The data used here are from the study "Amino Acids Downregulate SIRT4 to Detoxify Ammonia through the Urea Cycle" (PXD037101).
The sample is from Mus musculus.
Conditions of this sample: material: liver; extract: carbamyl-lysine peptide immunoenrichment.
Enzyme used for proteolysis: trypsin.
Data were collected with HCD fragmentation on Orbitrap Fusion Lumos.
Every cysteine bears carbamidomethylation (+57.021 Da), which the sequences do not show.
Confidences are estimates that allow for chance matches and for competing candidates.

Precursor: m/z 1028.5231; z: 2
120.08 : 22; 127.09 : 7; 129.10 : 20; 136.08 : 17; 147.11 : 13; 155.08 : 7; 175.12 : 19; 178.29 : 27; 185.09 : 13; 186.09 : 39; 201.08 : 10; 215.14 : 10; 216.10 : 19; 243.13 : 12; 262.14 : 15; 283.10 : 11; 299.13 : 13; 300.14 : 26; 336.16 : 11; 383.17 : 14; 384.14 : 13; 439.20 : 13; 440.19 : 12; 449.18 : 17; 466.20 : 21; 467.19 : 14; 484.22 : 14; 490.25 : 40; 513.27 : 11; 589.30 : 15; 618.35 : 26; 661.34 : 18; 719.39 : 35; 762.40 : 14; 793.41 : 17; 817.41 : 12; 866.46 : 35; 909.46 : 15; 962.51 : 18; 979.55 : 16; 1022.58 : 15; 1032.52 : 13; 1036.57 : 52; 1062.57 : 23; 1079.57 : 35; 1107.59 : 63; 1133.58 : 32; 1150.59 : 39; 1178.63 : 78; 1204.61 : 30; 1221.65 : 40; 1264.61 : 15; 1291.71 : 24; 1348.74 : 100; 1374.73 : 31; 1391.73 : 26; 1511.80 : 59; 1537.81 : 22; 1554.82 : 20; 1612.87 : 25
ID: unassigned
Neutral mass: 2055.032 Da